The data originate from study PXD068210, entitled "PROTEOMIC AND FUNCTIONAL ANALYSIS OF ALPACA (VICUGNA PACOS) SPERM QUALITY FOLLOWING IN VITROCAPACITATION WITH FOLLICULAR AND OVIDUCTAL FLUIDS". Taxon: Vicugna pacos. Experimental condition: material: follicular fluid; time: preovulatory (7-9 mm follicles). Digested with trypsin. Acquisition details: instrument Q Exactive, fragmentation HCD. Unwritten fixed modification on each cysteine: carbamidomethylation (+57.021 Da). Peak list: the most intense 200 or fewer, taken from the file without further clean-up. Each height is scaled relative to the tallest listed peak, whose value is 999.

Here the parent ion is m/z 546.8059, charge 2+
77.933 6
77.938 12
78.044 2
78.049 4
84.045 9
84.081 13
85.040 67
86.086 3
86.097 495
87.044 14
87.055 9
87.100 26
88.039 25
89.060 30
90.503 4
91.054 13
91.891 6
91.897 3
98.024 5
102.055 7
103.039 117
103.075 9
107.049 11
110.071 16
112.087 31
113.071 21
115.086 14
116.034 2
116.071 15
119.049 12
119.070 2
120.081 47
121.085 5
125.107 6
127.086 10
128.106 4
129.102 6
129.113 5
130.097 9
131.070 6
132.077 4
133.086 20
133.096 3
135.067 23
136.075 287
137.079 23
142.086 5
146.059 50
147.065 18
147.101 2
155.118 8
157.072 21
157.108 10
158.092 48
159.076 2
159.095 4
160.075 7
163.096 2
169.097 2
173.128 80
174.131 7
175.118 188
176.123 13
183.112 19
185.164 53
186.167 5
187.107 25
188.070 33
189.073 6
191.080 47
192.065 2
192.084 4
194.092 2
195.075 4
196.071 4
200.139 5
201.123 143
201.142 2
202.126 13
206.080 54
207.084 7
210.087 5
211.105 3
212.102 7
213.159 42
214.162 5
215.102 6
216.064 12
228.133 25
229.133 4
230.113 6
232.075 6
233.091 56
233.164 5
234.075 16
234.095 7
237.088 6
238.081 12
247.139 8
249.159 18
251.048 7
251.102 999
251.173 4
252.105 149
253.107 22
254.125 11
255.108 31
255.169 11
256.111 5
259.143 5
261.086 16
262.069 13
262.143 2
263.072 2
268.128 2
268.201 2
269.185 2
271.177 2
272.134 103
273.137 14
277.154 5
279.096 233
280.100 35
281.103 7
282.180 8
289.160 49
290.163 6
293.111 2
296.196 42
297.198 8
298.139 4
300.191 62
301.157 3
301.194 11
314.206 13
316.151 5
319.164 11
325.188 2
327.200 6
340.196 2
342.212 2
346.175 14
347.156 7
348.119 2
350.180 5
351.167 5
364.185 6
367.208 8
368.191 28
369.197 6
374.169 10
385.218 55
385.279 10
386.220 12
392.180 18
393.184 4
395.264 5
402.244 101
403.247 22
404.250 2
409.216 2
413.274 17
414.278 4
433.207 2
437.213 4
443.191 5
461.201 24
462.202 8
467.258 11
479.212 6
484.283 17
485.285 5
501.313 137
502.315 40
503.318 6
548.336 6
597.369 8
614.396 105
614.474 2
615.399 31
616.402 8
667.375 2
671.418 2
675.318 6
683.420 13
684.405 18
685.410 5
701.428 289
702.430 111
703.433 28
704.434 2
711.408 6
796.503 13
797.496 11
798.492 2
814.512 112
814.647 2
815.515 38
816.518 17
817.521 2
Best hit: DYLSLVLNR 0.99
Mods: none
Calculated monoisotopic mass: 1091.5975 Da
Precursor error: -0.2 ppm
Explained intensity: 78%
Backbone bonds with an ion: 7 of 8
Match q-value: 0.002
Source protein: Albumin (ALB, A0A6I9IHM8)
Observed mass: 1091.597 Da
Specificity: one end was not made by the enzyme
Residues the ladder does not order: D1-Y2
Peak annotations: 86.097 immonium L/I; 87.055 immonium N; 87.100 immonium L/I isotope; 88.039 a_1; 112.087 immonium R-NH3; 129.113 immonium R; 136.075 immonium Y; 137.079 immonium Y isotope; 157.108 y_1-H2O; 158.092 y_1-NH3; 159.095 y_1-NH3 isotope; 173.128 int LS-CO; 174.131 int LS-CO isotope; 175.118 y_1; 176.123 y_1 isotope; 183.112 int LS-H2O; 185.164 int LV-CO; 186.167 int LV-CO isotope; 200.139 int LN-CO; 201.123 int LS; 202.126 int LS isotope; 213.159 int LV; 214.162 int LV isotope; 228.133 int LN; 249.159 int YL-CO; 251.102 a_2; 252.105 a_2 isotope; 253.107 a_2 2nd isotope; 261.086 b_2-H2O; 272.134 y_2-NH3; 273.137 y_2-NH3 isotope; 277.154 int YL; 279.096 b_2; 280.100 b_2 isotope; 281.103 b_2 2nd isotope; 282.180 int SLV-H2O; 289.160 y_2; 290.163 y_2 isotope; 296.196 int LSL-H2O; 297.198 int LSL-H2O isotope; 300.191 int SLV; 301.194 int SLV isotope; 314.206 int LSL; 327.200 int VLN; 342.212 y_6-H2O++; 364.185 a_3; 374.169 b_3-H2O; 385.218 y_3-NH3; 386.220 y_3-NH3 isotope; 392.180 b_3; 393.184 b_3 isotope; 402.244 y_3; 403.247 y_3 isotope; 404.250 y_3 2nd isotope; 413.274 int LSLV; 414.278 int LSLV isotope; 461.201 b_4-H2O; 462.202 b_4-H2O isotope; 479.212 b_4; 484.283 y_4-NH3; 485.285 y_4-NH3 isotope; 501.313 y_4; 502.315 y_4 isotope; 503.318 y_4 2nd isotope; 597.369 y_5-NH3; 614.396 y_5; 615.399 y_5 isotope; 616.402 y_5 2nd isotope; 683.420 y_6-H2O; 684.405 y_6-NH3; 685.410 y_6-NH3 isotope; 701.428 y_6; 702.430 y_6 isotope; 703.433 y_6 2nd isotope; 704.434 y_6 3rd isotope; 796.503 y_7-H2O; 814.512 y_7; 815.515 y_7 isotope; 816.518 y_7 2nd isotope; 817.521 y_7 3rd isotope